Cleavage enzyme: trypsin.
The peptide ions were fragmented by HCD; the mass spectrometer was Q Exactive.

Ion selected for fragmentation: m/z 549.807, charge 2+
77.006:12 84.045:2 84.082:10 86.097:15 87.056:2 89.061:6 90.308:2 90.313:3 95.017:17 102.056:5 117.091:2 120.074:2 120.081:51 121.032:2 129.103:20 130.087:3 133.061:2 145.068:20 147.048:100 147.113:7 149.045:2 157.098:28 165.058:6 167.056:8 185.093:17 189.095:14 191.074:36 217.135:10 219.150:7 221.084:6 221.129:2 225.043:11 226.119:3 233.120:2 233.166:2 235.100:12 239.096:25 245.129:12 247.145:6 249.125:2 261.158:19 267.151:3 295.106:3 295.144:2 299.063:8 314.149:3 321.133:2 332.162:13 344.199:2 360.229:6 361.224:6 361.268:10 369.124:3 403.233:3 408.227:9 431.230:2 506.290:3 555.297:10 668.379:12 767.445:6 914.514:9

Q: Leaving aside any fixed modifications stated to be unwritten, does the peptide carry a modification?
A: Modifications to report: none.

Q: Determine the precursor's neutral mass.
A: A neutral mass of 1097.599 Da follows from (m/z − 1.00728) × 2.

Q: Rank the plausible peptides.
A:
  SPFVLFFNK (confidence 0.99)

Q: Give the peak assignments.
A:
  84.082 K-17 immonium
  86.097 L/I immonium
  87.056 N immonium
  120.081 F immonium
  129.103 y1-18
  130.087 y1-17
  147.113 y1
  157.098 a2
  185.093 b2
  261.158 y2
  314.149 b3-18
  332.162 b3
  344.199 internal PFV
  360.229 internal FVL
  403.233 a4
  408.227 y3
  431.230 b4
  506.290 y8^2
  555.297 y4
  668.379 y5
  767.445 y6
  914.514 y7